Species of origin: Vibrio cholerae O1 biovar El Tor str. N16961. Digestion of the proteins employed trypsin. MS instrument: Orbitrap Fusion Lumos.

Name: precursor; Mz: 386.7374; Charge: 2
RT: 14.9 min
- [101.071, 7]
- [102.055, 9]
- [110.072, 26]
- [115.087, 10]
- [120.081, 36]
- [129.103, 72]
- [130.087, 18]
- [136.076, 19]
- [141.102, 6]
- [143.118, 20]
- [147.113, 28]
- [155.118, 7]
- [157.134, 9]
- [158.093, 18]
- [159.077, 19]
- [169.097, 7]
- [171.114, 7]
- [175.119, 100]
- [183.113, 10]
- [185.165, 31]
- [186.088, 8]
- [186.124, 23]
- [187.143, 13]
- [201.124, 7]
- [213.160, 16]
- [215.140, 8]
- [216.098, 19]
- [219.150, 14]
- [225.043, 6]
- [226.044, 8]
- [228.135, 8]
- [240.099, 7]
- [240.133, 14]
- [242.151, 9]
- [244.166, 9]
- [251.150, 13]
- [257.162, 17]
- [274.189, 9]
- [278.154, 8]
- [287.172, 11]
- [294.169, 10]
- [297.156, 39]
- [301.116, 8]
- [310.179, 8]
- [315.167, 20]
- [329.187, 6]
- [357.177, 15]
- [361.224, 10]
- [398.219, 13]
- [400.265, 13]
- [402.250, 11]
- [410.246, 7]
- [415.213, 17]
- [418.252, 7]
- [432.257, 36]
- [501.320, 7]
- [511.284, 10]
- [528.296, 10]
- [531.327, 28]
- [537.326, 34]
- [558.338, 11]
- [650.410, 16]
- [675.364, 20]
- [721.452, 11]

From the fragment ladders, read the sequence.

The neutral mass calculated from the precursor m/z 386.7374 and charge 2+ is 771.460 Da.

Reading from the C-terminal end, the y series starts at water plus a proton (19.018):
y1 175.119: +156.101 = R
y2 274.189: +99.070 = V
y3 361.224: +87.035 = S
y4 432.257: +71.033 = A
y5 531.327: +99.070 = V
How far from the last y ion to MH+? 241.14 = a gap (could be L/I + Q, in either order)

Combined: [gap 241.14]VASVR. These steps give only the mass of each gap.

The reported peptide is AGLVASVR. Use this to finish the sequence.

AGL accounts for the 241.14 gap (calc. 241.143).
Whole peptide: calculated 771.460 Da, measured 771.460.

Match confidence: confident, 99%
Peak identities: 175.119 -> y1; 432.257 -> y4; 531.327 -> y5; 158.093 -> y1-NH3; 257.162 -> y2-NH3; 361.224 -> y3; 274.189 -> y2; 242.151 -> b3; 101.071 -> a2